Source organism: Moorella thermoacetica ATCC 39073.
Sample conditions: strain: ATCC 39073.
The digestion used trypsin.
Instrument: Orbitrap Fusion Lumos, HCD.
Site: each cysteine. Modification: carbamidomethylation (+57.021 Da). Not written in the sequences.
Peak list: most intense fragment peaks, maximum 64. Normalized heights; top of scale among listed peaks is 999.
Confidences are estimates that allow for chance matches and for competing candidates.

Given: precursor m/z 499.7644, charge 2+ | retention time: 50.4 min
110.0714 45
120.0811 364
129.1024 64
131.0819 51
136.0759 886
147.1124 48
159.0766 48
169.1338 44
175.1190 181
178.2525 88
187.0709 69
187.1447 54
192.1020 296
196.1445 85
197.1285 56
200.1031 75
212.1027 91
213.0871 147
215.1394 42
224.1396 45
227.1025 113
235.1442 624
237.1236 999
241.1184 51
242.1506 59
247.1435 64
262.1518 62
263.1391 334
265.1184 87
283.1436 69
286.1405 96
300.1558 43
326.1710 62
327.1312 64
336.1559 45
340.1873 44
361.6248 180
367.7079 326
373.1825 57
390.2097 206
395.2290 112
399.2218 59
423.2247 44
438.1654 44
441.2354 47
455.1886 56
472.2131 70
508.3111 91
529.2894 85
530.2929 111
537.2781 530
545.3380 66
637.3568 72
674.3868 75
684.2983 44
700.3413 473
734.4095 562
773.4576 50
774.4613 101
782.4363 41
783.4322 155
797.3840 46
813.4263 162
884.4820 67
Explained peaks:
147.1124  y1
395.2290  y3
508.3111  y4
637.3568  y5
734.4095  y6
367.7079  y6^2
265.1184  b2
129.1024  y1-H2O
237.1236  a2
340.1873  int. PEI
441.2354  int. TPEI
120.0811  immonium F
136.0759  immonium Y
Match: YTPEITFK (99%)
Modifications: none | Precursor error: +2.2 ppm | Bonds covered: 5 of 7 | Neutral mass: 997.514 Da